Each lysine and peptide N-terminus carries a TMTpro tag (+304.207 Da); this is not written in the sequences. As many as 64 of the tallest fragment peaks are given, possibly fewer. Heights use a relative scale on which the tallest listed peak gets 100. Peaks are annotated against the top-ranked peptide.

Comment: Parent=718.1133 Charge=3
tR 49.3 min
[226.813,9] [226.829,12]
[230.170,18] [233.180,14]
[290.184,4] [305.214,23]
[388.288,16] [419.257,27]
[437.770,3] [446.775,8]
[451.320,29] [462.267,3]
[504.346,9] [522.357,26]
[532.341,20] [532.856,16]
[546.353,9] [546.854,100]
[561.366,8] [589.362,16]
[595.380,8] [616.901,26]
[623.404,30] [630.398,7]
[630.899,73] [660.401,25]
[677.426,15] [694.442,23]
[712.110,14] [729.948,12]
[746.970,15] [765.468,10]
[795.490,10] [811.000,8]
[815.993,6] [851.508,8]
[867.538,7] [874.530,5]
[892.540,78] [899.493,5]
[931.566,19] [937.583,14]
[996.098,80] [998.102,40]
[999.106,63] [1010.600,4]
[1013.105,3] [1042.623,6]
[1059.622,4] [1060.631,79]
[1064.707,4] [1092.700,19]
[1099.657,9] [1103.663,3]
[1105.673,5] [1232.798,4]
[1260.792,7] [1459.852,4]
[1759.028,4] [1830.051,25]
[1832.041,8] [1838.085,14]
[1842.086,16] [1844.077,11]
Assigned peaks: 305.214 [whole tag], 419.257 [b(1)], 437.770 [y(6)-H2O^2], 446.775 [y(6)^2], 451.320 [y(1)], 504.346 [a(2)], 522.357 [y(2)], 532.341 [b(2)], 546.854 [b(5)^2], 561.366 [a(3)], 589.362 [b(3)], 595.380 [b(6)^2], 623.404 [y(3)], 630.899 [b(7)^2], 660.401 [b(4)], 694.442 [y(4)], 712.110 [p-H2O^3], 729.948 [b(9)^2], 746.970 [y(9)^2], 765.468 [b(10)^2], 795.490 [y(5)], 811.000 [y(11)^2], 815.993 [b(11)^2], 851.508 [b(12)^2], 867.538 [y(12)^2], 874.530 [y(6)-H2O], 892.540 [y(6)], 1042.623 [y(8)-H2O], 1060.631 [y(8)], 1064.707 [a(5)], 1092.700 [b(5)], 1232.798 [a(7)], 1260.792 [b(7)]
Peptide matches:
1) NLGAKPAPTATAK - secure
Modified residues: only the fixed ones | Chemical formula: C78[13C]21H169N19[15N]6O26 | Calculated mass: 2151.3197 Da | Precursor mass error: -0.8 ppm | Matched intensity: 60% | Bonds covered: 12 of 12 | Species: Bdellovibrio bacteriovorus | Observed mass: 2151.318 Da

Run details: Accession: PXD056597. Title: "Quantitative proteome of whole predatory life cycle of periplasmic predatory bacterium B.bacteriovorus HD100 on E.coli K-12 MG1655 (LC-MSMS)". Species sampled: Bdellovibrio bacteriovorus HD100. The peptides result from digestion with trypsin. The measurements were made on Orbitrap Fusion Lumos.